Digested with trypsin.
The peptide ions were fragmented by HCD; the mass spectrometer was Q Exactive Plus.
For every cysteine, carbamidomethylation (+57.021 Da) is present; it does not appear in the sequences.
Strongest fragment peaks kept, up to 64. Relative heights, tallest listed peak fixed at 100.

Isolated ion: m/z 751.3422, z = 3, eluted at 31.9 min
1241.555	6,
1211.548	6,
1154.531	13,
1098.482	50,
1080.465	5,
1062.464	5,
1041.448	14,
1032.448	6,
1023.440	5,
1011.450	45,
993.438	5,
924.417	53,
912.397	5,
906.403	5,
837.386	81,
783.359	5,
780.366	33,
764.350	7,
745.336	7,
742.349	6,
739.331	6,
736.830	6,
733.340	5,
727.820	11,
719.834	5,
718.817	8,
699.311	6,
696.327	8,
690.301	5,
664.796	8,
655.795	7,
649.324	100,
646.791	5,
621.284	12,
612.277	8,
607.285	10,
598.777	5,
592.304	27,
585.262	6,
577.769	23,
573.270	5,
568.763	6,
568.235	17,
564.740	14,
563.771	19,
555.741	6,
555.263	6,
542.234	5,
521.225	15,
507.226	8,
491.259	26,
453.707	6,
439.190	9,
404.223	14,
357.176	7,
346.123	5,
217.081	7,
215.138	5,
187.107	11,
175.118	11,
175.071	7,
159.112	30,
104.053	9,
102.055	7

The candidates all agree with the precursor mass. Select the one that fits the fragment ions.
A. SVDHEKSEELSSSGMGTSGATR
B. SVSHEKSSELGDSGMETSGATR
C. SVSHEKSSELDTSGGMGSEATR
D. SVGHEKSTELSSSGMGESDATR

Option: A; peptide: SVDHEKSEELSSSGMGTSGATR.

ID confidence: 99%
Peak identities:
175.118  y1
404.223  y4
491.259  y5
592.304  y6
649.324  y7
780.366  y8
837.386  y9
924.417  y10
1011.450  y11
1098.482  y12
1211.548  y13
187.107  b2
439.190  b4
568.235  b5
696.327  b6
783.359  b7
912.397  b8
1041.448  b9
521.225  b9++
1154.531  b10
577.769  b10++
1241.555  b11
621.284  b11++
664.796  b12++
736.830  b14++
906.403  y10-H2O
453.707  y10-H2O++
993.438  y11-H2O
1080.465  y12-H2O
1023.440  b9-H2O
568.763  b10-H2O++
612.277  b11-H2O++
655.795  b12-H2O++
699.311  b13-H2O++
727.820  b14-H2O++
159.112  a2
745.336  precursor-H2O+++
175.071  int(SS)
217.081  int(SE)
346.123  int(SEE)
102.055  imm(E)
104.053  imm(M)